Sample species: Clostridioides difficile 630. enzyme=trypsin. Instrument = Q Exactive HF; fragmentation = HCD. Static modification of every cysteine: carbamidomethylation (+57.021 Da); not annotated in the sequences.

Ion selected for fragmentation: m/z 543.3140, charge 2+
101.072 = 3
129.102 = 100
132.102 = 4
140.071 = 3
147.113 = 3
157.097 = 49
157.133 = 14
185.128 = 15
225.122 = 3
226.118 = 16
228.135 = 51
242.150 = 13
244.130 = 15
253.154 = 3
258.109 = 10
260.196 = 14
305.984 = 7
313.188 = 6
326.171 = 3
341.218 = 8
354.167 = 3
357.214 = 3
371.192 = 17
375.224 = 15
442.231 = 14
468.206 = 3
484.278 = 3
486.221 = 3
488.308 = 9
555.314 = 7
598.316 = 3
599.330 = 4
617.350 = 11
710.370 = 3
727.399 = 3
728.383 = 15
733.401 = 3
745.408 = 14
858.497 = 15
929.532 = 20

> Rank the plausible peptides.
1. [+43.0058]-LALQEIDKL, probability 0.90

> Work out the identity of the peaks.
immonium Q	101.072
a1	129.102
y1	132.102
b1	157.097
int. AL-CO	157.133
int. AL	185.128
b2	228.135
int. LQ	242.150
int. DK	244.130
int. QE	258.109
y2	260.196
int. ALQ	313.188
b3	341.218
y3-H2O	357.214
int. LQE	371.192
y3	375.224
int. ALQE	442.231
int. LQEI	484.278
int. QEID	486.221
y4	488.308
b5	598.316
y5	617.350
y6-H2O	727.399
y6-NH3	728.383
y6	745.408
y7	858.497
y8	929.532

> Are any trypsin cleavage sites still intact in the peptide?
1 (after K8).

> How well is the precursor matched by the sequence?
The calculated m/z equals 543.3137; accordingly, the error equals +0.6 ppm.

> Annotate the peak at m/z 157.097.
Peak m/z 157.097 -> b1: the first residue (L), charge 1+.